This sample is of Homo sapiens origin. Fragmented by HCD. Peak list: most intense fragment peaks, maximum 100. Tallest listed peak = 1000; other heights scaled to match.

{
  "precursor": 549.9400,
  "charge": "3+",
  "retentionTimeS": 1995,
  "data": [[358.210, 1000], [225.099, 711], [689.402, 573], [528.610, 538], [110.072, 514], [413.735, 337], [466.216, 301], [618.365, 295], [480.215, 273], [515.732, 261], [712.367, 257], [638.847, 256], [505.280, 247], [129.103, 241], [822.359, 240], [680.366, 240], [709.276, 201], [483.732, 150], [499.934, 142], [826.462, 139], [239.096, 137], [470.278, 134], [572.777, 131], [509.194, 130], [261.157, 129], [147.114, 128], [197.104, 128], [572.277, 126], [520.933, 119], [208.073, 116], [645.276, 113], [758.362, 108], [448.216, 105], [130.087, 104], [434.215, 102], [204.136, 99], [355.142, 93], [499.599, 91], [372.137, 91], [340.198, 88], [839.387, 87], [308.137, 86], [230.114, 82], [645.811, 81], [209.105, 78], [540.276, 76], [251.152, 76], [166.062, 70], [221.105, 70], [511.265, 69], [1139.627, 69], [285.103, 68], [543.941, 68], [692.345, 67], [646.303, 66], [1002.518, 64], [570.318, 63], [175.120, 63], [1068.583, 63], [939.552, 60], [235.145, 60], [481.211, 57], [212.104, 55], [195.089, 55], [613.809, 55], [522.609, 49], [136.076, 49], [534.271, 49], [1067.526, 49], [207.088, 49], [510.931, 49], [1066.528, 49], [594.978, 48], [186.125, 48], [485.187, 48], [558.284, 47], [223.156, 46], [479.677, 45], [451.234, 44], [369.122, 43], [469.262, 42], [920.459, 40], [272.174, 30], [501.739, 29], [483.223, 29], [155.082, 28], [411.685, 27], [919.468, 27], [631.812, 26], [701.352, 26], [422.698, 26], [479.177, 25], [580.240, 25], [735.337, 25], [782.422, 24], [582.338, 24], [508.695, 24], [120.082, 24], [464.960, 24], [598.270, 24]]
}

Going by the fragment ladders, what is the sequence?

The neutral mass of the precursor (m/z 549.9400, 3+) is 1646.798 Da.

y ladder, starting at 19.018 for water plus a proton, read from the C-terminus:
y1 147.114: +128.096 = K
y2 204.136: +57.022 = G
y3 261.157: +57.021 = G
y4 358.210: +97.053 = P
y5 505.280: +147.070 = F
y6 618.365: +113.085 = L/I
y7 689.402: +71.037 = A
y8 826.462: +137.060 = H
y9 939.552: +113.090 = L/I
y10 1068.583: +129.031 = E
y11 1139.627: +71.044 = A
Remaining mass between the last y ion and MH+: 508.18 = a stretch of undetermined residues

b series from the N-terminal end, starting value H+ (1.007):
b2 225.099: +224.092 = possibly H + S
b3 372.137: +147.038 = M(+15.99)
b4 509.194: +137.057 = H
b6 709.276: +200.082 = possibly A + E
b7 822.359: +113.083 = L/I

These steps get as far as <224.092>M[Oxidation]HAELHALFPGGK, leaving the gaps open. L = Leu or Ile.

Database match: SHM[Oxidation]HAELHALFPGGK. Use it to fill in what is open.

SH weighs 224.091, for the gap of 224.092.
The peptide's calculated mass is 1646.799 Da.

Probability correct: 0.90
Matched peaks: {"imm(H)": 110.072, "imm(F)": 120.082, "y1-H2O+": 129.103, "y1-NH3+": 130.087, "y1+": 147.114, "int PG": 155.082, "y2-H2O+": 186.125, "a2+": 197.104, "y2+": 204.136, "b2-H2O+": 207.088, "int HA": 209.105, "int PGG": 212.104, "int LH-CO": 223.156, "b2+": 225.099, "int LH": 251.152, "y3+": 261.157, "int HM[Oxidation]": 285.103, "b3-CH4SO+": 308.137, "y4-H2O+": 340.198, "b6++": 355.142, "y4+": 358.210, "b3+": 372.137, "b7++": 411.685, "y8++": 413.735, "int HAEL": 451.234, "int HALF": 469.262, "y9++": 470.278, "b8++": 480.215, "int M[Oxidation]HAE": 485.187, "y5+": 505.280, "b4+": 509.194, "b9++": 515.732, "y14+++": 520.933, "precursor-CH4SO+++": 528.610, "precursor-H2O+++": 543.941, "y11++": 570.318, "b10++": 572.277, "b10++ isotope": 572.777, "y6+": 618.365, "y12++": 638.847, "b6-CH4SO+": 645.276, "b11++": 645.811, "y13-CH4SO++": 680.366, "y7+": 689.402, "b6+": 709.276, "y13++": 712.367, "b7-CH4SO+": 758.362, "b7+": 822.359, "y8+": 826.462, "y9+": 939.552, "y10+": 1068.583, "y11+": 1139.627}